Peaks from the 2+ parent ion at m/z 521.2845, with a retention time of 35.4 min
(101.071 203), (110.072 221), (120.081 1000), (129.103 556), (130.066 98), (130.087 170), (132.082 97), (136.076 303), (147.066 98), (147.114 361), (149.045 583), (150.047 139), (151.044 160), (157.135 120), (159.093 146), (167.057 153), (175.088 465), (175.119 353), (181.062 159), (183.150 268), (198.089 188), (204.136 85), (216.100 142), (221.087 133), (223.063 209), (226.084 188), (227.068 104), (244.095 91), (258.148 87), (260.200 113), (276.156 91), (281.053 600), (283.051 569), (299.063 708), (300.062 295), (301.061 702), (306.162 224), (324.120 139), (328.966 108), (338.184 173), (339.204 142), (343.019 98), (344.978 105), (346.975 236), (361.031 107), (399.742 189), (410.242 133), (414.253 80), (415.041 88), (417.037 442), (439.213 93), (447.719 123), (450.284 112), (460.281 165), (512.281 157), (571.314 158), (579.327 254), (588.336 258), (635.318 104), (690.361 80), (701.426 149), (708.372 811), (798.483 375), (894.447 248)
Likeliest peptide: QDPIQALEK, confident, 99%
Modifications: none | Calculated mass: 1040.5502 Da | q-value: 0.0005 | Observed mass: 1040.554 Da
Ion assignments: a1 101.071; y1-H2O 129.103; y1-NH3 130.087; y1 147.114; a2 216.100; b2-H2O 226.084; b2-NH3 227.068; b2 244.095; y2-H2O 258.148; y2 276.156; b3-NH3 324.120; PIQ internal 339.204; y7 2+ 399.742; PIQA internal 410.242; y4 460.281; precursor-H2O 2+ 512.281; y5-NH3 571.314; y5 588.336; b6-H2O 635.318; y6 701.426; y7 798.483

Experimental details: Source species: Saccharomyces cerevisiae. The sample: material: mitochondria; genotype: fmp40 deletion; method: Orbitrap Exploris 480, DDA positive mode. The proteins were cleaved with trypsin. Fragmentation technique: HCD.